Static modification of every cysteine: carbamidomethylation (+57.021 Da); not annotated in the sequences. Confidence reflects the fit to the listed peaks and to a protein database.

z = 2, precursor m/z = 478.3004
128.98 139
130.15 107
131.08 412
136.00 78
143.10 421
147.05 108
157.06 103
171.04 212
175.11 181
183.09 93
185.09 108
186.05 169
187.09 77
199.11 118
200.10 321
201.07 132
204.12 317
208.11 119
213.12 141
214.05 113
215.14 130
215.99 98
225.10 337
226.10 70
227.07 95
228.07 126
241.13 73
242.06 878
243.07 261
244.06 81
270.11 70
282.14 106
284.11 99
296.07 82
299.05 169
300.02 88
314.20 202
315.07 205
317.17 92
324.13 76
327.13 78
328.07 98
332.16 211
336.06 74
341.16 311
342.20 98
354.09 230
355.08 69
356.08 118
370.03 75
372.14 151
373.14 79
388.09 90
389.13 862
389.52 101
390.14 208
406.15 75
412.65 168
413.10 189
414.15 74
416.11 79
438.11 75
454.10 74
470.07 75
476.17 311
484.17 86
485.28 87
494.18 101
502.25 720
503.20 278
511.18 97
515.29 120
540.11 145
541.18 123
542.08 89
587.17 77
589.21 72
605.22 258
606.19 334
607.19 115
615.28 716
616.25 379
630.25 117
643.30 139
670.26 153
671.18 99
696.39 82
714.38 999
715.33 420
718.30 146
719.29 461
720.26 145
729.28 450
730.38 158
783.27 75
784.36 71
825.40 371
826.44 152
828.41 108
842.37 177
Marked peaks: y1 (147.05), y2 (204.12), y3 (332.16), y4 (389.13), y5 (502.25), y6 (615.28), y7 (714.38), y8 (842.37), b2 (242.06), b3 (341.16), b4 (454.10), y2-18 (186.05), y3-17 (315.07), y4-17 (372.14), b2-17 (225.10), b3-17 (324.13), y5 M+1 (503.20), y6 M+1 (616.25), y7 M+1 (715.33)
Likeliest peptide: IQVLLGQGK
Match probability: 0.99
Modified residues: none
Theoretical neutral mass: 954.5862 Da
Precursor error: +0.0 ppm
Neutral mass: 954.586 Da

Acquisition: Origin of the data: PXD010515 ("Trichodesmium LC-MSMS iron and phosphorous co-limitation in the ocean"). The sample analysed here came from Trichodesmium erythraeum IMS101. Experimental condition: strain: IMS101. enzyme=trypsin. The mass spectrometer used for acquisition was Orbitrap Fusion. Fragment tolerance: 0.5 m/z.